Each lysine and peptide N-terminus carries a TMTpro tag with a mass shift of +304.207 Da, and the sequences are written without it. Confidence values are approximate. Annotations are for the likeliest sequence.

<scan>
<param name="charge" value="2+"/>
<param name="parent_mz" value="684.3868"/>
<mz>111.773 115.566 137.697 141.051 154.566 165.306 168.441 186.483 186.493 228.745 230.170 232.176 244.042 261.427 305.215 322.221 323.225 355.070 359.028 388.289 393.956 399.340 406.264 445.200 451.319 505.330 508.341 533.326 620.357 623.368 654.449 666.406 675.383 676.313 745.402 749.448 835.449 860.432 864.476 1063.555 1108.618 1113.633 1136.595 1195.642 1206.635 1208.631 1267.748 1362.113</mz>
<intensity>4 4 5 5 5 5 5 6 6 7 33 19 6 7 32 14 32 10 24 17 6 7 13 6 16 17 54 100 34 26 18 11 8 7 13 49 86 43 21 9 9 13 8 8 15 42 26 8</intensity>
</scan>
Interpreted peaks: {"305.215": "tag ion", "406.264": "a1", "451.319": "y1", "505.330": "a2", "508.341": "y2", "533.326": "b2", "623.368": "y3", "675.383": "precursor-H2O^2", "745.402": "b4", "835.449": "y5", "860.432": "b5"}
Best match: EVPDDGK (prob. 55%); or EVDPDGK (prob. 15%)
The order of two neighbouring residues is in doubt.

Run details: Sample origin: Mus musculus. Sample details: strain: C57BL/6J; genotype: wild type; mixed in run: ages 6, 15, 24 and 30 months. The protease used was trypsin. What were the spectra measured on? Orbitrap Fusion Lumos.